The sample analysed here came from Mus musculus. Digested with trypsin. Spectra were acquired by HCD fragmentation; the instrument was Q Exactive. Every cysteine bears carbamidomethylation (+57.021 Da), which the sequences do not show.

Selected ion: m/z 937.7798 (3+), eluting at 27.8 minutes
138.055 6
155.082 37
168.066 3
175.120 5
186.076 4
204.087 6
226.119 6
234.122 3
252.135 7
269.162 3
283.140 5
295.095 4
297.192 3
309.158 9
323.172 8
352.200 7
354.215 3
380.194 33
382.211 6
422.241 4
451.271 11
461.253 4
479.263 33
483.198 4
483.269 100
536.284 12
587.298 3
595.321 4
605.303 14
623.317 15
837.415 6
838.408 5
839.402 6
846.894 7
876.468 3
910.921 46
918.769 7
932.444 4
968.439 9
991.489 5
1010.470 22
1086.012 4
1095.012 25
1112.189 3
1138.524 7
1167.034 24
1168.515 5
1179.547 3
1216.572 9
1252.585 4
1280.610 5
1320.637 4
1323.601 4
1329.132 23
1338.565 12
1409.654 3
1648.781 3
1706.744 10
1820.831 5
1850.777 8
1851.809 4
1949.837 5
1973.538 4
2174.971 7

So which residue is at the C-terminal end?
Arginine, symbol R.

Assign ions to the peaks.
ion	m/z
y1+	175.120
y5+	483.269
y9+	839.402
y11+	1010.470
y15+	1409.654
y18++	846.894
y20+	1820.831
y20++	910.921
y21++	968.439
y24++	1095.012
y25++	1138.524
y26++	1167.034
y29++	1280.610
y30++	1329.132
y31+++	918.769
b2+	155.082
b3+	252.135
b4+	309.158
b5+	380.194
b6+	479.263
b7+	536.284
b8+	623.317
b11+	876.468
b12+	991.489
y24-H2O++	1086.012
b3-H2O+	234.122
b6-H2O+	461.253
b8-H2O+	605.303
a5+	352.200
a6+	451.271
a8+	595.321
internal-PGA	226.119
internal-GAPG	283.140
internal-PPGA	323.172
internal-PGAVG	382.211
internal-PPGAV	422.241

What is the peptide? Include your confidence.
#1 GPPGAVGSPGVN[Deamidated]GAPGEAGRDGNPGSDGPPGR (98%)